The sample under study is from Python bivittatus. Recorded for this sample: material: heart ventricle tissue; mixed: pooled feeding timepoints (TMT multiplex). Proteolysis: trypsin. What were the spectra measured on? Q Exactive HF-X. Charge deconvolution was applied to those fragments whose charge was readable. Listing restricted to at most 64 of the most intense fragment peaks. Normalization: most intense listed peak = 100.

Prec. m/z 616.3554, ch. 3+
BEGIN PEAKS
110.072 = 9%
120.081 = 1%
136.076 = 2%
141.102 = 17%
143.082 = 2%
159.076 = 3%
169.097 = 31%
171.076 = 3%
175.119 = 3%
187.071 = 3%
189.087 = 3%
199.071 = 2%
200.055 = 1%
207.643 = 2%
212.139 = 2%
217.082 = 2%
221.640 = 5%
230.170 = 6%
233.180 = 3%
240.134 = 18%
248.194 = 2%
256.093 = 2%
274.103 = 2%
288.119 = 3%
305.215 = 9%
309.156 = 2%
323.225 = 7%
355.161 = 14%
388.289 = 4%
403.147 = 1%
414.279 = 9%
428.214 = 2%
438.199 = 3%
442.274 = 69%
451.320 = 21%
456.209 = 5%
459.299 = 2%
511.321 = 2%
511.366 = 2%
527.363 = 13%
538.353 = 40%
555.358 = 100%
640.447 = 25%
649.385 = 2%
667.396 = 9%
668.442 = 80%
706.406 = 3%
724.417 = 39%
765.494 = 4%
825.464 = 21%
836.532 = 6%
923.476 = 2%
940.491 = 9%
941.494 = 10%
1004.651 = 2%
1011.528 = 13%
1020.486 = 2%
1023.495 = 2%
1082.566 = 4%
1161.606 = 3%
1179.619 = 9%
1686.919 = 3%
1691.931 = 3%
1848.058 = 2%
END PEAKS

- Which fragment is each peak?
  451.320 -> y_1 +K(tmtpro) | 538.353 -> y_2 +S | 667.396 -> y_3 +E | 724.417 -> y_4 +G | 825.464 -> y_5 +T | 940.491 -> y_6 +N(deam) | 1011.528 -> y_7 +A | 1082.566 -> y_8 +A | 1179.619 -> y_9 +P | 442.274 -> b_1 +(tmtpro)-H | 221.640 -> b_1++ | 555.358 -> b_2 +L | 668.442 -> b_3 +I | 765.494 -> b_4 +P | 836.532 -> b_5 +A | 649.385 -> y_3-H2O | 706.406 -> y_4-H2O | 1161.606 -> y_9-H2O | 414.279 -> a_1 | 527.363 -> a_2 | 640.447 -> a_3 | 141.102 -> PA-CO internal | 143.082 -> AA internal | 159.076 -> TG internal | 169.097 -> PA internal | 187.071 -> AN(deam) internal | 189.087 -> N(deam)T-CO internal | 199.071 -> N(deam)T-H2O internal | 217.082 -> N(deam)T internal | 240.134 -> PAA internal | 256.093 -> N(deam)TG-H2O internal | 274.103 -> N(deam)TG internal | 288.119 -> AN(deam)T internal | 355.161 -> PAAN(deam) internal | 403.147 -> N(deam)TGE internal | 456.209 -> PAAN(deam)T internal | 110.072 -> Imm-H | 305.215 -> cleaved tag | 941.494 -> y_6 isotope

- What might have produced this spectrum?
  (tmtpro)-HLIPAAN(deam)TGESK(tmtpro)
Conf.: 0.99

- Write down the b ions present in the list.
  b1, b2, b3, b4 and b5.